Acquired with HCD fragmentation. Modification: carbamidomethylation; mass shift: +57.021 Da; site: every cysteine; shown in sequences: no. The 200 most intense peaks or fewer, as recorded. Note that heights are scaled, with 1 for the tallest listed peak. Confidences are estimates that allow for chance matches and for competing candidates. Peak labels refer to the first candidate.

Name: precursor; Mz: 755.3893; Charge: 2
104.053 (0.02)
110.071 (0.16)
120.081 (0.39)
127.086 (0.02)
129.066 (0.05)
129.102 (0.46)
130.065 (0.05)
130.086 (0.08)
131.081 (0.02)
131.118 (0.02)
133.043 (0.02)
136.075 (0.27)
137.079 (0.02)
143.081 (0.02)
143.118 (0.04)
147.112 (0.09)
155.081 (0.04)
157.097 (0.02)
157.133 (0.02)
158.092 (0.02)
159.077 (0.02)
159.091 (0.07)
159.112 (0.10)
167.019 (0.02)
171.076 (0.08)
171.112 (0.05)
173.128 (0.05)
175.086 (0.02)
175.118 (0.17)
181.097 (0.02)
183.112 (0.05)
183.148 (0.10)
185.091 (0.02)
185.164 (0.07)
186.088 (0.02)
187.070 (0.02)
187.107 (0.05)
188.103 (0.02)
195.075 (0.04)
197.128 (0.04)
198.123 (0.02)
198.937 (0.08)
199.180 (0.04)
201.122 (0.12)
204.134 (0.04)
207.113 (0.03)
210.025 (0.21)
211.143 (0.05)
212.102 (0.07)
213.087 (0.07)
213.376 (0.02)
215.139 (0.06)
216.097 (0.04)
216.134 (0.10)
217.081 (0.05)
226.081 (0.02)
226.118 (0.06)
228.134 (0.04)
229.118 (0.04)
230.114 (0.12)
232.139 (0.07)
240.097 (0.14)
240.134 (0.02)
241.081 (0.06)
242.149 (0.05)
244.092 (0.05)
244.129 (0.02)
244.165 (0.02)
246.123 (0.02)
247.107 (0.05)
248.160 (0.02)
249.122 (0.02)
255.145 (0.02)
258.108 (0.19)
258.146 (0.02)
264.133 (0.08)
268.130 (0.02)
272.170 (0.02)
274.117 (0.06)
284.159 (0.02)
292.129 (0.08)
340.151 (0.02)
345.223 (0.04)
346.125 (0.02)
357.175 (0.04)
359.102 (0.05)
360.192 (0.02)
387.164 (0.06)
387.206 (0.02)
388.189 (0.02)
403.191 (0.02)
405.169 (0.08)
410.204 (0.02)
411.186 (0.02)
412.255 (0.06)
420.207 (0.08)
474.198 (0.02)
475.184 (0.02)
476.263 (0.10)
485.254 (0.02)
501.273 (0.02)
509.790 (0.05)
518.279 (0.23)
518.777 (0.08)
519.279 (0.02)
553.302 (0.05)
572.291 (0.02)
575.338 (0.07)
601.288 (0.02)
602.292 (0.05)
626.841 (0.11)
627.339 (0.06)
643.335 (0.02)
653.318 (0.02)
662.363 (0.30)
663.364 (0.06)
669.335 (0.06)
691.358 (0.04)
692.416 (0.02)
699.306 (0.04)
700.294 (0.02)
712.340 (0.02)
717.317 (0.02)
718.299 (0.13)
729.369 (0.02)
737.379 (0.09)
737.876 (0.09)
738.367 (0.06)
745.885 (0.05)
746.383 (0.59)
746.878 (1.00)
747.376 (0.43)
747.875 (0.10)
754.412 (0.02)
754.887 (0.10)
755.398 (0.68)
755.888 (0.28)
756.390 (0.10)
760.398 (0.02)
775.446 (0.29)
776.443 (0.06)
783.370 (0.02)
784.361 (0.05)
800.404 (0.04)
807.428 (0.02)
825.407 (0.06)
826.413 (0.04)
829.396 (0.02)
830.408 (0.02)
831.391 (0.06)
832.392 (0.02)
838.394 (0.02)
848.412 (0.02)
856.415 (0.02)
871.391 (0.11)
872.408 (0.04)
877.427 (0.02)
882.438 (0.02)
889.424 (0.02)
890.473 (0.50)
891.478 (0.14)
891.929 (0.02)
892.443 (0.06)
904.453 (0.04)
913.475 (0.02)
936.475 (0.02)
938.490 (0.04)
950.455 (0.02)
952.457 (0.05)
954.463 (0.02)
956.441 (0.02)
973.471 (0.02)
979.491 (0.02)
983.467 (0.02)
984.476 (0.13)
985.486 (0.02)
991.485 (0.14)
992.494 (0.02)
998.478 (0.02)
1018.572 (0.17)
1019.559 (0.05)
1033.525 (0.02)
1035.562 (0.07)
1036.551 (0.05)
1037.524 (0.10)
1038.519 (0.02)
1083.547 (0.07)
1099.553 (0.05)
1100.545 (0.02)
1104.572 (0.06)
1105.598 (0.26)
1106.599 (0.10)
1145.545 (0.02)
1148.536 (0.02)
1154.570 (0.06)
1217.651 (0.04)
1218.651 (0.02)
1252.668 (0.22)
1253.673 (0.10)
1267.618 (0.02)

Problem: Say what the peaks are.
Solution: 175.118 [y1 +R]; 232.139 [y2 +G]; 345.223 [y3 +L]; 476.263 [y4 +M]; 662.363 [y6 +SV]; 775.446 [y7 +I]; 890.473 [y8 +N[+0.9840]]; 1018.572 [y9 +K]; 509.790 [y9(2+)]; 1105.598 [y10 +S]; 553.302 [y10(2+)]; 1252.668 [y11 +F]; 626.841 [y11(2+)]; 691.358 [y12(2+) +E]; 258.108 [b2 +QE]; 848.412 [b7]; 158.092 [y1-NH3]; 501.273 [y9-NH3(2+)]; 240.097 [b2-H2O]; 241.081 [b2-NH3]; 387.164 [b3-H2O]; 474.198 [b4-H2O]; 475.184 [b4-NH3]; 602.292 [b5-H2O]; 717.317 [b6-H2O]; 718.299 [b6-NH3]; 831.391 [b7-NH3]; 230.114 [a2]; 746.383 [precursor-H2O(2+)]; 746.878 [precursor-NH3(2+)]; 143.118 [int. LG-CO]; 159.112 [int. SV-CO]; 171.112 [int. LG]; 173.128 [int. IS-CO]; 183.112 [int. IS-H2O]; 187.107 [int. SV]; 198.123 [int. SK-H2O]; 201.122 [int. IS]; 216.134 [int. SK]; 229.118 [int. N[+0.9840]I]; 244.129 [int. KN[+0.9840]]; 104.053 [imm M]; 120.081 [imm F]; 627.339 [y11(2+) M+1]; 663.364 [y6 M+1]; 747.376 [precursor-NH3(2+) M+1]; 747.875 [precursor-NH3(2+) M+2]; 776.443 [y7 M+1]; 832.392 [b7-NH3 M+1]; 891.478 [y8 M+1]; 1106.599 [y10 M+1]; 1253.673 [y11 M+1]

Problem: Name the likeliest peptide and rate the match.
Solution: QEFSKN[+0.9840]ISVMLGR
P(correct): 99%

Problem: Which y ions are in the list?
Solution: y1, y2, y3, y4, y6, y7, y8, y9, y10, y11 and y12.

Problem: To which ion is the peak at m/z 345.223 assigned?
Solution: The peak at m/z 345.223 is y3: the last 3 residues (LGR), charge 1+.

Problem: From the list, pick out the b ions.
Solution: b2 and b7.